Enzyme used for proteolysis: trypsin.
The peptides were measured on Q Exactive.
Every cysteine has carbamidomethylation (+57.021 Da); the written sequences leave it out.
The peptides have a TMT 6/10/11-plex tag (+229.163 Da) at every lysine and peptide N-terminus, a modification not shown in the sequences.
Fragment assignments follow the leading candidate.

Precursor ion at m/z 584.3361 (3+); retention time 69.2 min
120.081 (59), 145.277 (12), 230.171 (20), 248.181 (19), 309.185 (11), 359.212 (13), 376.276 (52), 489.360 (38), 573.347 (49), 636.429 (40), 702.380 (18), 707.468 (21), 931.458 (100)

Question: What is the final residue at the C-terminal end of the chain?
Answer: Lysine, i.e. K.

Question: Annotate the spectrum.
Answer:
| m/z | ion |
|---|---|
| 120.081 | imm F |
| 230.171 | tag ion |
| 359.212 | b1 |
| 376.276 | y1 |
| 489.360 | y2 |
| 573.347 | b3 |
| 636.429 | y3 |
| 702.380 | b4 |
| 707.468 | y4 |
| 931.458 | b6 |

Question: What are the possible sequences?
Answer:
1) ELTENDLAFIK (99%)

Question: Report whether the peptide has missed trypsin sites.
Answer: Zero.

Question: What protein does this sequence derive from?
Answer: Elongation factor 2b (eef2b, Q6P3J5), residues 80 to 90.